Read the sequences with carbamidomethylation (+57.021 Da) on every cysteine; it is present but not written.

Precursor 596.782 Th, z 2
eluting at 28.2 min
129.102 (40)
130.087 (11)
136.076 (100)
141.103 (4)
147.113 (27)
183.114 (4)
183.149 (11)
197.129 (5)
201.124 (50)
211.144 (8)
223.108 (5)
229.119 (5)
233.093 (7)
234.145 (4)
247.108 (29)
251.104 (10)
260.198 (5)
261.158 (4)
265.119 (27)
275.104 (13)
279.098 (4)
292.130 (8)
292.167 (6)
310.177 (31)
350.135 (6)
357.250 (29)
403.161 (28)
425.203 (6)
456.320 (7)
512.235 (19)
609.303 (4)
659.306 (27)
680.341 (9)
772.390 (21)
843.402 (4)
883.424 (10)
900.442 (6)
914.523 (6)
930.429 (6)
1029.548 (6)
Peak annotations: 136.08 [Y immonium] | 129.10 [y1-H2O] | 310.18 [y2] | 403.16 [b3-H2O] | 265.12 [a2] | 659.31 [y5] | 147.11 [y1] | 772.39 [y6] | 512.24 [y4] | 275.10 [b2-H2O] | 130.09 [y1-NH3] | 883.42 [y7-NH3] | 251.10 [internal DY-CO] | 292.13 [internal YQ] | 292.17 [y2-H2O] | 425.20 [y3] | 900.44 [y7] | 350.14 [internal FSD] | 279.10 [internal DY] | 261.16 [internal LF]
Suggested sequence: EYQLFSDYK
Chance of being right: 0.99
Molecular formula: C56H77N11O18
Monoisotopic mass: 1191.5448 Da
Share of listed intensity explained: 66%
Cleavages seen: 7 of 8
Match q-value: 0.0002
Order not fixed by the main ion series: E1-Y2
Further peaks fit a co-eluting peptide: DIYKPIQSYANNFSK [z=3] - 229.12 [b2] | 234.15 [y2] | 609.30 [y5] | 680.34 [y6] | 843.40 [y7] | 930.43 [y8]

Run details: Sample conditions: organism: Plasmodium falciparum; strain: NF54; extract: streptavidin pull-down of biotinylated proteins; method: nanoLC-MS/MS Orbitrap Exploris 480 DDA positive mode. Digestion of the proteins employed trypsin. Fragmented using HCD.